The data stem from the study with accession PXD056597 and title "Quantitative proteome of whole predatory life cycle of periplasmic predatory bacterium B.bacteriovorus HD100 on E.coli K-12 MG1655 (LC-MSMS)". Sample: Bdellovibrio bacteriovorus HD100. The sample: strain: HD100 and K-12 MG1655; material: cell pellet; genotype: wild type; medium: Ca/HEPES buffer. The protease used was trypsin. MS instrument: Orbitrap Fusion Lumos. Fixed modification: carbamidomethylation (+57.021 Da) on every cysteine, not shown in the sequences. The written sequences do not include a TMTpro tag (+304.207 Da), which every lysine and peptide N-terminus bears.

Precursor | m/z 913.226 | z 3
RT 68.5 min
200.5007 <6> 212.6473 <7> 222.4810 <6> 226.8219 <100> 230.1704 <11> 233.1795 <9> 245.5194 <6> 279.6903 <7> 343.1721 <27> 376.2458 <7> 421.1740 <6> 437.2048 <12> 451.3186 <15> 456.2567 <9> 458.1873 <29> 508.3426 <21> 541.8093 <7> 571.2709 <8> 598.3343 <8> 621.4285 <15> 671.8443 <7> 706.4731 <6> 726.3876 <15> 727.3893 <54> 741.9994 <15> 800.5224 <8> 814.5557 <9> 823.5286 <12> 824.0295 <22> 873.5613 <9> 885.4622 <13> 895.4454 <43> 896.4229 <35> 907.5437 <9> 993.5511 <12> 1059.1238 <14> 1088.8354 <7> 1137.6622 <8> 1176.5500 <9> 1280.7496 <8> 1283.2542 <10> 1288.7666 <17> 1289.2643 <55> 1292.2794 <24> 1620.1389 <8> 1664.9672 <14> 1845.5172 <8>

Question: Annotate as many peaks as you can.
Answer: 451.3186: y(1); 508.3426: y(2); 621.4285: y(3); 993.5511: y(6); 706.4731: b(4)^2; 741.9994: b(5)^2; 823.5286: b(6)^2; 1059.1238: b(10)^2; 907.5437: precursor-NH3^3; 824.0295: b(6)^2 isotope

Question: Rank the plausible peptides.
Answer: KKIEAYVNEEIGK (prob. 0.99)

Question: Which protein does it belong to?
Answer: TIGR03545 family protein (Bd2946, Q6MJ40), residues 569 to 581.